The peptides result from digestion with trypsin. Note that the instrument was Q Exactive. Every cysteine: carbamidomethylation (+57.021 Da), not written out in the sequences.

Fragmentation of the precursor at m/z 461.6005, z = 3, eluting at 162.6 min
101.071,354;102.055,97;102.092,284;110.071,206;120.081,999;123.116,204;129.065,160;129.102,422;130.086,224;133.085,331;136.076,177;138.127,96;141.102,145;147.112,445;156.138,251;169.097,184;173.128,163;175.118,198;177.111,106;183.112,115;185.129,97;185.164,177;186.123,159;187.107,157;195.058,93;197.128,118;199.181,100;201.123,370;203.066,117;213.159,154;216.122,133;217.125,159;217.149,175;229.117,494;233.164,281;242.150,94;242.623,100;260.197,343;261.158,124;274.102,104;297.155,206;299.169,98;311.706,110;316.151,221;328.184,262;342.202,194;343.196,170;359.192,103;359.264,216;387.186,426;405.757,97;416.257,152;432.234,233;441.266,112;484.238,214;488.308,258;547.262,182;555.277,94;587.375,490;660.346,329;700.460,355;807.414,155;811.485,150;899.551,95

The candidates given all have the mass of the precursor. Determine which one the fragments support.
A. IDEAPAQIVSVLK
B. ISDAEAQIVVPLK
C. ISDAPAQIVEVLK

Answer C: ISDAPAQIVEVLK. Ion types: b and y; matched: 4 for A, 5 for B and 12 for C.

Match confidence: almost certain
Assignments: 101.071 Q immonium, 102.055 E immonium, 129.102 y1-H2O, 130.086 y1-NH3, 147.112 y1, 173.128 a2, 183.112 b2-H2O, 201.123 b2, 260.197 y2, 274.102 int. SDA, 297.155 int. PAQ, 316.151 b3, 328.184 int. VEV, 342.202 int. IVE, 359.192 a4, 359.264 y3, 387.186 b4, 405.757 y7-H2O²⁺, 441.266 int. IVEV, 484.238 b5, 488.308 y4, 555.277 b6, 587.375 y5, 700.460 y6, 811.485 y7-NH3, 899.551 y8